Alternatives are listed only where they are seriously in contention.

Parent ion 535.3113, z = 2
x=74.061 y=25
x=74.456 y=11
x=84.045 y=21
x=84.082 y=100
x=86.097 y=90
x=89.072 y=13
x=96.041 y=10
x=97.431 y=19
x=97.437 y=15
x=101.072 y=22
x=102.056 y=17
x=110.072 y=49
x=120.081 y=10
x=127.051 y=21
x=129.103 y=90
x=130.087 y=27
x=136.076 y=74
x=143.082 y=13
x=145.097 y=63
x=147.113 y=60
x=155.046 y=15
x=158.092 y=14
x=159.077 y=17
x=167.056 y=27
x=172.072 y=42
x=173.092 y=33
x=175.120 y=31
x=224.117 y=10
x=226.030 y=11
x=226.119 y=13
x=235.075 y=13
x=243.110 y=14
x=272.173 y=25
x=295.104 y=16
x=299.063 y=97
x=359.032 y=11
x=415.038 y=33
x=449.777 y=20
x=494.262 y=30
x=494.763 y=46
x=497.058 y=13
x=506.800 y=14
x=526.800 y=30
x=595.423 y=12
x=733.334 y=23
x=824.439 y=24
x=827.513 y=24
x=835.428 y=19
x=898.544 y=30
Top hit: GNASLRPQVK [99%]
Error: +3.8 ppm | Explained intensity: 43% | Cleavages seen: 5 of 9 | Protein: Zinc finger protein 318 (Znf318, Q99PP2) | Position in protein: 1273-1282 | Measured neutral mass: 1068.608 Da | Stretches of unproven order: S4-Q8
Ions assigned:
84.082,imm(K-NH3)
129.103,y1-H2O+
86.097,imm(L/I)
147.113,y1+
172.072,b2+
898.544,y8+
526.800,precursor-NH3++
130.087,y1-NH3+
824.439,b8+
827.513,y7+
101.072,imm(Q)
84.045,imm(Q-NH3)
449.777,y8++
155.046,b2-NH3+
506.800,y9++
243.110,b3+

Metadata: Biological source: Mus musculus. Proteins were proteolysed with trypsin. Tandem mass spectra were obtained on Q Exactive Plus by means of HCD fragmentation.